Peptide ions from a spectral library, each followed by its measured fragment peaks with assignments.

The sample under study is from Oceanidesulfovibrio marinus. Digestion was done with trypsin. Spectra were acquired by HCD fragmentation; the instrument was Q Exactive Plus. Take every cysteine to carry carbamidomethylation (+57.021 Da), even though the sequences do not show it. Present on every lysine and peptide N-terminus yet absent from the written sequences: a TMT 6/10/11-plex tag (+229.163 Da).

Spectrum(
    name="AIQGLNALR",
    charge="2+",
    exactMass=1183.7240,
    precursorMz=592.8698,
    peakList=[(103.039, 6), (104.053, 6), (110.071, 12), (112.087, 6, "imm. R-NH3"), (120.081, 14), (136.076, 13), (148.212, 6), (148.220, 5), (149.045, 8), (158.092, 13, "y1-NH3"), (162.091, 7), (167.055, 8), (175.119, 74, "y1"), (220.383, 6), (221.084, 9), (230.170, 60, "tag ion"), (239.095, 22), (248.180, 19), (261.159, 18), (268.978, 5), (271.176, 10, "y2-NH3"), (273.212, 14, "a1"), (285.009, 46), (289.154, 11), (299.061, 28), (301.207, 30, "b1"), (344.976, 6), (345.196, 19), (355.069, 100), (356.731, 8), (376.275, 14), (386.260, 12), (386.292, 6, "a2"), (414.290, 16, "b2"), (415.036, 5), (418.995, 8), (449.271, 18), (455.316, 6), (476.347, 6), (530.348, 5), (542.349, 13, "b3"), (571.273, 5), (572.360, 43), (583.862, 11, "parent-H2O 2+"), (584.357, 11, "parent-NH3 2+"), (599.371, 16, "b4"), (643.386, 8, "y6"), (687.386, 7), (689.401, 13), (696.344, 8), (712.455, 11, "b5"), (771.445, 12, "y7"), (826.500, 11, "b6"), (838.513, 7), (839.517, 9), (884.532, 14, "y8"), (896.454, 6), (897.535, 23, "b7"), (955.570, 10), (1010.616, 7, "b8"), (1025.582, 6), (1026.608, 34), (1027.609, 36), (1030.614, 11)]
)
Est. probability: 99%

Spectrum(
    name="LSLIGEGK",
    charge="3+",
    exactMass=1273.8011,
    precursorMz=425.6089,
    peakList=[(102.055, 16, "imm. E"), (110.071, 4), (120.081, 16), (124.039, 3), (136.076, 4), (141.066, 15), (155.070, 2), (155.081, 3), (159.076, 22, "internal-GE-CO"), (167.081, 5), (169.061, 6, "internal-GE-H2O"), (170.044, 7), (175.118, 6), (175.156, 3), (187.071, 26, "internal-GE"), (191.048, 4), (205.143, 7), (217.152, 6, "y2 2+"), (221.380, 3), (221.394, 6), (224.103, 5), (230.170, 38, "tag ion"), (240.097, 3), (244.093, 3, "internal-GEG"), (245.130, 3), (248.180, 5), (272.668, 9, "y3-H2O 2+"), (283.143, 3), (301.178, 4, "y4-H2O 2+"), (315.259, 5, "a1"), (326.732, 2), (329.859, 6), (343.253, 24, "b1"), (352.689, 3), (376.275, 49, "y1"), (412.276, 6, "b2-H2O"), (416.249, 3), (419.577, 4), (427.233, 6), (430.285, 44, "b2"), (433.296, 100, "y2"), (473.292, 3), (474.293, 10), (477.321, 3), (489.359, 5), (494.286, 13), (515.375, 22, "a3"), (525.358, 11, "b3-H2O"), (529.333, 3), (539.375, 7), (543.369, 93, "b3"), (544.329, 3, "y3-H2O"), (545.330, 9), (546.381, 2), (556.362, 6), (562.339, 10, "y3"), (601.349, 4, "y4-H2O"), (619.360, 45, "y4"), (627.403, 3), (628.458, 3, "a4"), (652.460, 8), (656.454, 16, "b4"), (659.372, 6), (713.475, 13, "b5")]
)
Est. probability: 99%

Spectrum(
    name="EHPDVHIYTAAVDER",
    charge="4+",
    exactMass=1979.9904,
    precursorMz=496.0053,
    peakList=[(110.071, 66, "imm. H"), (115.087, 3, "internal-AA-CO"), (136.075, 69, "imm. Y"), (143.082, 3, "internal-AA"), (143.118, 6, "internal-AV-CO"), (145.097, 6, "internal-TA-CO"), (158.092, 4, "y1-NH3"), (171.112, 3, "internal-AV"), (173.071, 4), (173.092, 5, "internal-TA"), (175.119, 24, "y1"), (192.102, 3), (209.139, 5, "internal-VH-CO"), (213.087, 3, "internal-PD"), (220.924, 5), (234.642, 11), (237.122, 3), (237.134, 6, "internal-VH"), (244.128, 3, "internal-TAA"), (245.077, 2, "internal-DE"), (247.107, 4), (248.639, 5, "b2 2+"), (249.160, 3), (251.150, 3, "internal-HI"), (287.134, 4, "y2-NH3"), (304.161, 95, "y2"), (315.497, 6, "b6 3+"), (343.860, 3), (349.185, 2), (350.217, 3, "internal-VHI"), (354.679, 12, "b4 2+"), (359.212, 14, "b1"), (390.215, 6), (398.214, 6), (402.160, 3, "y3-NH3"), (404.213, 12, "b5 2+"), (404.700, 6), (407.546, 4, "b8 3+"), (419.188, 27, "y3"), (421.218, 4), (435.225, 23), (441.228, 2, "b9 3+"), (449.211, 6, "internal-HPDV"), (449.739, 2), (458.745, 54), (468.276, 6, "a2"), (472.242, 4), (472.742, 100, "b6 2+"), (474.609, 6), (515.287, 10), (518.256, 16, "y4"), (529.284, 27, "b7 2+"), (562.297, 3, "internal-PDVHI"), (576.390, 3), (589.293, 32, "y5"), (610.816, 7, "b8 2+"), (652.334, 16, "b9-H2O 2+"), (660.330, 26, "y6"), (687.854, 4, "b10-H2O 2+"), (708.351, 16, "b4"), (761.378, 25, "y7"), (779.422, 2, "a5"), (807.419, 25, "b5"), (924.441, 5, "y8")]
)
Est. probability: 99%

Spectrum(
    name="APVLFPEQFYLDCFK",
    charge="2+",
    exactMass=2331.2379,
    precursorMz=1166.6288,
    peakList=[(120.081, 1, "imm. F"), (169.133, 9, "internal-PV-CO"), (173.150, 6), (175.081, 2), (175.156, 3), (186.153, 3), (188.159, 2), (197.128, 14, "internal-PV"), (227.102, 3, "internal-PE"), (229.166, 2), (230.170, 63, "tag ion"), (273.212, 35, "a1"), (291.773, 1), (291.792, 1), (300.204, 3), (301.207, 100, "b1"), (301.658, 1), (310.212, 21, "internal-PVL"), (355.161, 6, "internal-PEQ"), (376.275, 22, "y1"), (398.260, 6, "b2"), (429.286, 7), (457.279, 8, "internal-PVLF"), (469.334, 15, "a3"), (497.328, 37, "b3"), (502.230, 2, "internal-FPEQ"), (523.344, 12, "y2"), (566.422, 2), (582.417, 13, "a4"), (609.411, 2), (610.412, 79, "b4"), (683.375, 50, "y3"), (715.378, 2), (729.487, 17, "a5"), (757.481, 76, "b5"), (788.390, 6, "y10 2+"), (798.402, 16, "y4"), (861.923, 4, "y11 2+"), (893.406, 3), (911.487, 13, "y5"), (958.504, 1), (983.577, 5, "b7"), (1016.529, 6, "y14 2+"), (1074.549, 11, "y6"), (1111.637, 4, "b8"), (1158.120, 5, "parent-NH3 2+"), (1221.615, 8, "y7"), (1258.705, 4, "b9"), (1332.655, 2, "y8-NH3"), (1349.676, 6, "y8"), (1421.770, 2, "b10"), (1478.724, 3, "y9"), (1534.849, 2, "b11"), (1558.753, 2, "y10-NH3"), (1575.772, 57, "y10"), (1649.880, 7, "b12"), (1722.839, 16, "y11"), (1835.931, 5, "y12"), (1836.931, 7, "y12 13C"), (2032.048, 13, "y14"), (2103.082, 2), (2175.139, 1), (2176.103, 4), (2178.130, 9)]
)
Est. probability: 99%

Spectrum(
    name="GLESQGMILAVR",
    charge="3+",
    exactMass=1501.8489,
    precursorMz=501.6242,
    peakList=[(101.071, 4, "imm. Q"), (102.055, 4, "imm. E"), (104.053, 15, "imm. M"), (110.072, 4), (120.081, 17), (136.075, 3), (158.092, 3, "y1-NH3"), (175.119, 17, "y1"), (185.128, 3), (189.069, 5), (198.076, 3), (199.180, 3), (216.098, 3), (230.170, 31, "tag ion"), (248.180, 4), (257.160, 4, "y2-NH3"), (274.187, 4, "y2"), (284.161, 4), (287.191, 4, "b1"), (301.207, 3), (302.151, 3, "internal-GMI"), (313.154, 4), (317.202, 12), (326.189, 3), (343.254, 4), (345.144, 5), (345.224, 18, "y3"), (359.028, 6), (372.280, 6, "a2"), (376.275, 17), (397.227, 8), (400.275, 28, "b2"), (401.219, 5), (402.291, 12), (412.276, 5), (416.233, 62), (429.088, 4), (429.301, 6), (430.286, 100), (456.209, 55), (456.336, 4), (457.332, 3), (458.308, 35, "y4"), (473.328, 41), (475.343, 4), (483.311, 4), (507.316, 3), (523.343, 3), (529.317, 24, "b3"), (571.392, 26, "y5"), (588.427, 5), (598.340, 6, "b4-H2O"), (615.364, 3), (616.350, 6, "b4"), (702.433, 5, "y6"), (744.406, 4, "b5"), (759.454, 21, "y7"), (774.507, 3), (784.403, 3, "b6-NH3"), (801.430, 21, "b6"), (845.534, 4), (846.540, 7), (847.541, 7), (932.468, 7, "b7")]
)
Est. probability: 99%